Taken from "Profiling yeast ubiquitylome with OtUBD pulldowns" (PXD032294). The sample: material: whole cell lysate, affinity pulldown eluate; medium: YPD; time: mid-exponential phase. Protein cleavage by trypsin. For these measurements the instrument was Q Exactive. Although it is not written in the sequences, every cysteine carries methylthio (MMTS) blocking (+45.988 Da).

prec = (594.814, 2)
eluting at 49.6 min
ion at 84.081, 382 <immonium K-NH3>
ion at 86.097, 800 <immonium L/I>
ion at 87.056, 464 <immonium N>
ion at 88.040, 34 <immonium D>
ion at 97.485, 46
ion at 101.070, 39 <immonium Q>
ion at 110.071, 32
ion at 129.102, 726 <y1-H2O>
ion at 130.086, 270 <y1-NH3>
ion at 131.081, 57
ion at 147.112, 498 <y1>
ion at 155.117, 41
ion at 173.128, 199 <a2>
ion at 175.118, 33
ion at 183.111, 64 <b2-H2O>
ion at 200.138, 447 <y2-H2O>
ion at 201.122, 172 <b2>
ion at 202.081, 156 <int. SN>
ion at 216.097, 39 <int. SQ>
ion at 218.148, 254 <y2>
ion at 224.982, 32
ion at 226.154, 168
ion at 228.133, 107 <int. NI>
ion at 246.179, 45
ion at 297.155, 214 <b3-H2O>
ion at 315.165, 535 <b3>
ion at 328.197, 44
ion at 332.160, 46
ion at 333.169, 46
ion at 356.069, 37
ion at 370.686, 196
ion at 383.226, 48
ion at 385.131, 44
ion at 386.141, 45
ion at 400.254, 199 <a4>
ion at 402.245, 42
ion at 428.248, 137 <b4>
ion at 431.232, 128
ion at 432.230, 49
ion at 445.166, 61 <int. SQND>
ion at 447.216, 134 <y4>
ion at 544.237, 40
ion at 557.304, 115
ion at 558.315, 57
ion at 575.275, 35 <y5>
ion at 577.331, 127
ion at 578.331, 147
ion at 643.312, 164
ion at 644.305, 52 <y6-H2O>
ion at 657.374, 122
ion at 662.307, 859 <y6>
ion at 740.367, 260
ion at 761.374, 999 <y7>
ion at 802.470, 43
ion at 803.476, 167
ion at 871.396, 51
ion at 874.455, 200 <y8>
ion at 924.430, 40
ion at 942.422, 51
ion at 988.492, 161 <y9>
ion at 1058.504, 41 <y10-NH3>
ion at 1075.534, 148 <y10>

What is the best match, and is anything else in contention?
LSNIVSQNDAK (0.99)